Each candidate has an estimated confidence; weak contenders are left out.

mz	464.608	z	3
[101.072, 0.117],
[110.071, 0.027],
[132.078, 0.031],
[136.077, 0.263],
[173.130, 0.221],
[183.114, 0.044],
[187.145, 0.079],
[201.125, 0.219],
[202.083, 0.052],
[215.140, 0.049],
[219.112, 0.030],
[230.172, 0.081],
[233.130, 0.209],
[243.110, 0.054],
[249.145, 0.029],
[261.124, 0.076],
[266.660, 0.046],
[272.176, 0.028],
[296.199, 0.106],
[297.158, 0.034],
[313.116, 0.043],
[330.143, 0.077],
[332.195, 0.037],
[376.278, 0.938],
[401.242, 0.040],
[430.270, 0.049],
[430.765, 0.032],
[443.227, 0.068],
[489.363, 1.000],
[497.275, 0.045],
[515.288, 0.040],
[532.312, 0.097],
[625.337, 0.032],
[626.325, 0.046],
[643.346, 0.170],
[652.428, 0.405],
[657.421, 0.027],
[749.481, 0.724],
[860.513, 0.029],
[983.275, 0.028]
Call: VTLSNQPYIK[TMT6plex]
How sure: 0.99
Formula: C61[13C]4H107N14[15N]O18
Monoisotopic mass: 1390.8023 Da
Share of listed intensity explained: 91%
Backbone bonds with an ion: 7 of 9
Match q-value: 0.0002
Order not shown by the fragments: V1-T2, L3-S4
Annotated peaks: y2 = 489.363 | y1 = 376.278 | y4 = 749.481 | y3 = 652.428 | immonium Y = 136.077 | a2 = 173.130 | b2 = 201.125 | int. PY-CO = 233.130 | b6 = 643.346 | immonium Q = 101.072 | b3-H2O = 296.199 | tag ion = 230.172 | int. TL-CO = 187.145 | int. SNQ = 330.143 | int. PY = 261.124 | int. LSNQ = 443.227 | int. NQ = 243.110 | int. SN = 202.083 | int. TL = 215.140 | b6-NH3 = 626.325 | b5-H2O = 497.275 | b2-H2O = 183.114 | b4 = 401.242 | b5 = 515.288 | y5-NH3 2+ = 430.765 | b6-H2O = 625.337 | y5-NH3 = 860.513

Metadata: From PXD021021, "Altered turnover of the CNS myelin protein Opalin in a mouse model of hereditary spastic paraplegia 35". Organism of origin: Mus musculus. Myelin purified from brain by sucrose gradient; acetone precipitation, DTT reduction, acrylamide alkylation, trypsin digestion, TMTsixplex labelling, OFFGEL fractionation (12 fractions), StageTip desalting; Easy-nLC C18 60 min gradient, Orbitrap Velos HCD top10. Experimental condition: material: brain myelin; mixed conditions: wild type and FA2H knockout at 6, 13 and 17 months. enzyme=trypsin. Measurements were performed with LTQ Orbitrap Velos as the instrument. Multiply charged fragments may be listed at their singly charged m/z, since the data were charge-deconvoluted.